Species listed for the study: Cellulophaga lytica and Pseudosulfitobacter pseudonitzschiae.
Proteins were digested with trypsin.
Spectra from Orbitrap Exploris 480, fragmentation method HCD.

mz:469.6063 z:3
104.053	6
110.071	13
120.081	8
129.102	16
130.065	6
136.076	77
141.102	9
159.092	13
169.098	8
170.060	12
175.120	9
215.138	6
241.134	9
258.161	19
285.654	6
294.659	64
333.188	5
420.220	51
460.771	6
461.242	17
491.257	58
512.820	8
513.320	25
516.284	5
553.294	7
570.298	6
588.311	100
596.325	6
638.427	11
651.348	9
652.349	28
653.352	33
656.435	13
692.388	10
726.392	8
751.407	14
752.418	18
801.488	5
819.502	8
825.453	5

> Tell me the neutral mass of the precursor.
1405.797 Da, calculated as (m/z − 1.00728) × 3.

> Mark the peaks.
{"175.12": "y1", "333.19": "y3", "420.22": "y4", "491.26": "y5", "588.31": "y6", "294.66": "y6^2+", "656.44": "b6", "819.50": "b7", "570.30": "y6-18", "285.65": "y6-18^2+", "638.43": "b6-18", "801.49": "b7-18", "141.10": "int. PA-28", "169.10": "int. PA", "215.14": "int. LT", "136.08": "Imm-Y"}

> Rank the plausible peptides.
  VKLTLTYPASTGR | 98%

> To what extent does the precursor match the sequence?
Calculated m/z 469.6049 implies an error of +3.0 ppm.

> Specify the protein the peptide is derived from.
Peroxidase (Celly_1157, F0RFN7, Cellulophaga lytica), residues 134 to 146.

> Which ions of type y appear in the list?
y1, y3, y4, y5 and y6.

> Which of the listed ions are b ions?
b6 and b7.